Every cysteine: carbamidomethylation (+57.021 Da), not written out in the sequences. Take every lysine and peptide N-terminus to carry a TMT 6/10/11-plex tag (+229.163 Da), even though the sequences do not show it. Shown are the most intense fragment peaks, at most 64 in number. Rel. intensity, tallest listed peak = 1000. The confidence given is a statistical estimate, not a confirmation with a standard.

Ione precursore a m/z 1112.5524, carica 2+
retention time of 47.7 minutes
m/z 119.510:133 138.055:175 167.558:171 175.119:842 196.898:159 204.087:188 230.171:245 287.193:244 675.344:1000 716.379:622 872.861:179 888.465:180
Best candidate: GTGGVDTASVGGVFDISNADR - 0.90
Theoretical neutral mass: 2223.0970 Da; Error: -3.1 ppm; Intensity explained: 76%; Cleavages seen: 5 of 20; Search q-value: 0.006; Residues the ladder does not order: T2-D6, T7-A8, S9-D15, I16-D20
Explained peaks: y1 175.119; y6 675.344; b1 287.193; b6 716.379; b8 888.465; cleaved tag 230.171

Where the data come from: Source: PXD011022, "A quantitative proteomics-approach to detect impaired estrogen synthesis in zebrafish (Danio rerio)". Organism of origin: Danio rerio. Experimental condition: material: testis; time: 21 days exposure. Digested with trypsin. Mass spectrometer used: Q Exactive.